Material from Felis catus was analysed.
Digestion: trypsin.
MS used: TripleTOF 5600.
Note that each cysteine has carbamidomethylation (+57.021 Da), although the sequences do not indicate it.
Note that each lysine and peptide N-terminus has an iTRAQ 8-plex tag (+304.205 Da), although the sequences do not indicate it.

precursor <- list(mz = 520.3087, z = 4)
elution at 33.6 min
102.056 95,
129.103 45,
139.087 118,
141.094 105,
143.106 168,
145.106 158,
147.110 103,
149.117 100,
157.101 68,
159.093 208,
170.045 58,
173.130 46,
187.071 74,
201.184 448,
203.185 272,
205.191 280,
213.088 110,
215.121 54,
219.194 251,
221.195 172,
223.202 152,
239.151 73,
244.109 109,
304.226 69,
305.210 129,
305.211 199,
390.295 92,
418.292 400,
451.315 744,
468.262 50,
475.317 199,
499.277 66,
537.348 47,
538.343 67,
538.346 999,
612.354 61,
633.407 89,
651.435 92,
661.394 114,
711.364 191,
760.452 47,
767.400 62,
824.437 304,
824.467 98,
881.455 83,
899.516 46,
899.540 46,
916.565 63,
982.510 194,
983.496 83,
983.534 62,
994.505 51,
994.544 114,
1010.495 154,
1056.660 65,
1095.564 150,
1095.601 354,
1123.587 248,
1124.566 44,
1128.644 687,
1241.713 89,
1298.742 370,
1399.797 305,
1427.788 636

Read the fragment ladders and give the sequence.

With a charge of 4+, the precursor at m/z 520.3087 amounts to 2077.206 Da as a neutral molecule.

y ladder from the C-terminus, baseline water + proton = 19.018:
y1 451.315: +432.297 = K(+304.21)
y2 538.346: +87.031 = S
y3 651.435: +113.089 = L/I
Delta (MH+ - last y): 1426.78 = a stretch of undetermined residues

The b series is read from the N-terminus and starts from a proton (1.007):
b1 418.292: +417.285 = L/I with the terminal +304.21
b2 475.317: +57.025 = G
b3 661.394: +186.077 = W
b4 760.452: +99.058 = V
b5 916.565: +156.113 = R
b7 1128.644: +212.079 = a gap that fits D + P (order open)
b8 1241.713: +113.069 = L/I
b9 1298.742: +57.029 = G
b10 1427.788: +129.046 = E
End of the b ladder to MH+ - H2O: 632.41 = a stretch of undetermined residues

What the steps support is LGWVR[gap 212.079]LGELSK; they leave the rest open. I and L are not distinguished.

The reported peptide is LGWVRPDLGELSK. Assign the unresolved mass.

212.079: PD, 212.080 by calculation
Total: 2077.215 Da calculated, 2077.206 Da from the precursor.

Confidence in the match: 0.99
What each peak is: {"y1": 451.315, "y2": 538.346, "y3": 651.435, "b1": 418.292, "b2": 475.317, "b3": 661.394, "b4": 760.452, "b5": 916.565, "b7": 1128.644, "b8": 1241.713, "b9": 1298.742, "b10": 1427.788, "y10-H2O": 1399.797, "b5-NH3": 899.540, "b8-H2O(2+)": 612.354, "a1": 390.295, "a3": 633.407, "int GE": 187.071, "int PD": 213.088, "int GWVR": 499.277, "imm(W)": 159.093, "tag ion": 305.211}